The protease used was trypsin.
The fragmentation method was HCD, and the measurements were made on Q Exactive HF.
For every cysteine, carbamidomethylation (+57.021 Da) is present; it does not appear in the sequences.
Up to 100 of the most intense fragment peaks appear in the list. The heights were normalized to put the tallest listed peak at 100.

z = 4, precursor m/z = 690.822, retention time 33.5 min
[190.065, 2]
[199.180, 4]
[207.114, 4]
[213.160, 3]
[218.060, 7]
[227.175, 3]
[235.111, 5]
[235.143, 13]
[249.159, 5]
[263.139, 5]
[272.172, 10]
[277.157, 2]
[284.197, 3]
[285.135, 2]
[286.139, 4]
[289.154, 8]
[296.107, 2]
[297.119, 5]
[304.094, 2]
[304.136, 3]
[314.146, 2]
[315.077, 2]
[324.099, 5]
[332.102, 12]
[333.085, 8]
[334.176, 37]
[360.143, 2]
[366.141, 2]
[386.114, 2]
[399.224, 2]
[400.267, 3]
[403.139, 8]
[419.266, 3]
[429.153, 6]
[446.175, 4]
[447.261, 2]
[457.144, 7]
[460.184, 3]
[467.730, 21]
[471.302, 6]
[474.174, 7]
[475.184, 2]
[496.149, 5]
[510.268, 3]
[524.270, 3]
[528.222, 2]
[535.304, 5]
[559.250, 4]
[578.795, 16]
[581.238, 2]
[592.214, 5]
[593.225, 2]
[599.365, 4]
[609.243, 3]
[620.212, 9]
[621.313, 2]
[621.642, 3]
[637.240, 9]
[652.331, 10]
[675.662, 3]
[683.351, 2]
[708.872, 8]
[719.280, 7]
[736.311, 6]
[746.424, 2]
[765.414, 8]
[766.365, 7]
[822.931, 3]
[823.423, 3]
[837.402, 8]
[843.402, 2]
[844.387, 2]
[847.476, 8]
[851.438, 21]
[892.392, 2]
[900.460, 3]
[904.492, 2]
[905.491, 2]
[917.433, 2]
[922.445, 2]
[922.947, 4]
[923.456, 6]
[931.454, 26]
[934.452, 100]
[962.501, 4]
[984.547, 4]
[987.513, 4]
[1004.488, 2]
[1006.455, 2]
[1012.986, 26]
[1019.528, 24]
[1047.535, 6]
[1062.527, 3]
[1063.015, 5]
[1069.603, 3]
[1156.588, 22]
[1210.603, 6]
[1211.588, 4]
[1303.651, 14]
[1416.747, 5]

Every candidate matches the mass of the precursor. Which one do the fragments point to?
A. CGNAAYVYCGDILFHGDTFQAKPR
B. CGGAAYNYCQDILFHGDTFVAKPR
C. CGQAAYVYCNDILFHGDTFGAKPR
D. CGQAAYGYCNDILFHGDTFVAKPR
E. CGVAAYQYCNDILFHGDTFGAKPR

A; CGNAAYVYCGDILFHGDTFQAKPR. In terms of matched b and y ions, the counts are 29 for A, 4 for B, 4 for C, 4 for D and 4 for E.

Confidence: confident, 99%
Fragment ions:
ion	m/z
a2	190.065
int IL-CO	199.180
b2	218.060
int IL	227.175
int YV-CO	235.143
int YV	263.139
y2	272.172
int FH	285.135
int GDI	286.139
int YC-CO	296.107
int GNAA	314.146
b3-NH3	315.077
int YC	324.099
b3	332.102
int CGD	333.085
b4-NH3	386.114
int GDIL	399.224
y3	400.267
b4	403.139
b5-NH3	457.144
y4	471.302
b5	474.174
int YCGD	496.149
y9^2	510.268
y10^2	578.795
y5	599.365
a6	609.243
b6-NH3	620.212
y16^3	621.313
b6	637.240
y11^2	652.331
y17^3	675.662
y12^2	708.872
b7-NH3	719.280
b7	736.311
y6	746.424
y13^2	765.414
y14^2	822.931
y7	847.476
y15^2	851.438
y16-H2O^2	922.445
y16-NH3^2	922.947
y16-NH3^2 13C	923.456
y16^2	931.454
y8	962.501
y17^2	1012.986
y9	1019.528
y18^2	1062.527
y10	1156.588
y11	1303.651
y12	1416.747
Likely co-fragmented peptide: AVYLPAGGQWYR (2+, m/z 690.86): b3 334.176, b4 447.261, y6 766.365, y7 837.402, y8 934.452, y9 1047.535, y10 1210.603